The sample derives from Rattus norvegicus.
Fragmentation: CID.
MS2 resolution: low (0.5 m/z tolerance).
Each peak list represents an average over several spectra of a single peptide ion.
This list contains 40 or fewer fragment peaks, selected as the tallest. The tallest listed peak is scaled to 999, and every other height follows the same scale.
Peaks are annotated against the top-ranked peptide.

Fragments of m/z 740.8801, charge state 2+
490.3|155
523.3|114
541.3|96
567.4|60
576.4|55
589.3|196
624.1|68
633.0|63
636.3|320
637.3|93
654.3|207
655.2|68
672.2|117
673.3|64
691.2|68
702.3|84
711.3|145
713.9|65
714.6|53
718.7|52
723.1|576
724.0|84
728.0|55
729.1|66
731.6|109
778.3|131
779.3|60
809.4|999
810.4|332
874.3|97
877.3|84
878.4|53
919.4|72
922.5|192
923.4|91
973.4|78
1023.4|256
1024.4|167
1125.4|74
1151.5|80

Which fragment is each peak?
490.3  y4
589.3  y5 +V
809.4  y7 +GY
922.5  y8 +L
1023.4  y9 +T
1151.5  y10 +Q
576.4  y10(2+)
633.0  y11(2+) +I
672.2  b6
541.3  b5-18
654.3  b6-18
711.3  b7-18
874.3  b8-18
973.4  b9-18
673.3  b6+i
810.4  y7+i
923.4  y8+i
1024.4  y9+i

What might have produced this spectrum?
ESIQTLGYVDDLK
How sure: confident

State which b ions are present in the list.
b6.